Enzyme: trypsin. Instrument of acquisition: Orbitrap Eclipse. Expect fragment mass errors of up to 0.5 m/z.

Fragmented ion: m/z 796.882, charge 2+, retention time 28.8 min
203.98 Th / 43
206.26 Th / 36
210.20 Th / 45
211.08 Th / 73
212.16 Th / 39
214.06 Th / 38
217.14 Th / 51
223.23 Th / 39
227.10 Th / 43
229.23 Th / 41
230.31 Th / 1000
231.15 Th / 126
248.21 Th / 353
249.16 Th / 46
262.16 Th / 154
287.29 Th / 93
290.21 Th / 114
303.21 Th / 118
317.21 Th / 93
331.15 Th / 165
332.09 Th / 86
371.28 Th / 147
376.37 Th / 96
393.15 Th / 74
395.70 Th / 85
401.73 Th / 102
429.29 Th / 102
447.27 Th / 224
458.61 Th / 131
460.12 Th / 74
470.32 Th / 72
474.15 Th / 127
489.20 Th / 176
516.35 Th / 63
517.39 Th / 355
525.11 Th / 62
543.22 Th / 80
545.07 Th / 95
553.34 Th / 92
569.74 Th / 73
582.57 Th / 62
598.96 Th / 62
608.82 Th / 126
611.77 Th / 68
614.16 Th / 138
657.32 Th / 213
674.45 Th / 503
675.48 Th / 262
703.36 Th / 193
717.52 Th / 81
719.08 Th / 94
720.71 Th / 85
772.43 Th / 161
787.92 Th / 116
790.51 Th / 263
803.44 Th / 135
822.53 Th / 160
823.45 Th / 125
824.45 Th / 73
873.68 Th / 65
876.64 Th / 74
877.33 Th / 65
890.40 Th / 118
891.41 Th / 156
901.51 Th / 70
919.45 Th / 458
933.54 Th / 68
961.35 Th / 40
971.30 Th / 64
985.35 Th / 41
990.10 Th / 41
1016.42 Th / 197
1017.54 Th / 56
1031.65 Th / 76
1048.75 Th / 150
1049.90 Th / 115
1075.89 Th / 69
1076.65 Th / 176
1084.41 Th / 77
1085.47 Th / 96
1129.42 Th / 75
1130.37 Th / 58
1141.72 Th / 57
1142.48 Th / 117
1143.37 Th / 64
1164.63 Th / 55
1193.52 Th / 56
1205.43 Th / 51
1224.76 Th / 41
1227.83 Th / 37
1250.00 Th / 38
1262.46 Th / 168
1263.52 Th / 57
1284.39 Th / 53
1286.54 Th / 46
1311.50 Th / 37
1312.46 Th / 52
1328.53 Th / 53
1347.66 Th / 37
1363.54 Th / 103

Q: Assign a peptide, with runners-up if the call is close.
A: {"[+229.1629]-TGEWSEPIC[+57.0215]ER": 0.99}

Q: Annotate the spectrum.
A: 674.45: y(5), 803.44: y(6), 890.40: y(7), 1076.65: y(8), 1205.43: y(9), 1262.46: y(10), 331.15: b(1), 517.39: b(3), 703.36: b(4), 790.51: b(5), 919.45: b(6), 1016.42: b(7), 447.27: y(3)-NH3, 657.32: y(5)-NH3, 772.43: b(5)-H2O, 901.51: b(6)-H2O, 303.21: a(1), 489.20: a(3), 787.92: precursor-H2O++, 1017.54: b(7) iso1, 1263.52: y(10) iso1

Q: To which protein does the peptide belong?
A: Interleukin-10 receptor subunit beta (Il10rb, Q61190), residues 201 to 211 (not unique: other genes encoding it, 1).